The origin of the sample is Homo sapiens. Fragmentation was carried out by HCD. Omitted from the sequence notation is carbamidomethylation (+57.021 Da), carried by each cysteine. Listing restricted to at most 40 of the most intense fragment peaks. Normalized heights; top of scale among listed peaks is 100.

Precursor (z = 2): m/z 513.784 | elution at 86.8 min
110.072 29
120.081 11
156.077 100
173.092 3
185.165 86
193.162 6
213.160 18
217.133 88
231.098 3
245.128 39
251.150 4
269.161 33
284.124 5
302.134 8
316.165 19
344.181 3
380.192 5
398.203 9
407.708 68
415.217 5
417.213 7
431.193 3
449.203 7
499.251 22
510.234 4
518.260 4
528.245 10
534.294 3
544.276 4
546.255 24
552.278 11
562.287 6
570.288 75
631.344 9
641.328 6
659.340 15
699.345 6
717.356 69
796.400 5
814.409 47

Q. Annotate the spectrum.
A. 156.08 [y1+ +H]; 269.16 [y2+ +L]; 398.20 [y3+ +E]; 499.25 [y4+ +T]; 570.29 [y5+ +A]; 717.36 [y6+ +F]; 814.41 [y7+ +P]; 407.71 [y7++]; 213.16 [b2+ +LV]; 251.15 [y2-H2O+]; 380.19 [y3-H2O+]; 552.28 [y5-H2O+]; 699.35 [y6-H2O+]; 796.40 [y7-H2O+]; 185.17 [a2+]; 173.09 [AT internal]; 217.13 [PF-CO internal]; 231.10 [TE internal]; 245.13 [PF internal]; 284.12 [ATE-H2O internal]; 302.13 [ATE internal]; 316.17 [PFA internal]; 344.18 [TEL internal]; 415.22 [ATEL internal]; 417.21 [PFAT internal]; 449.20 [FATE internal]; 546.26 [PFATE internal]; 659.34 [PFATEL internal]; 110.07 [H immonium]; 120.08 [F immonium]

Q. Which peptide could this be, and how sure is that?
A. LVPFATELH, probability 0.99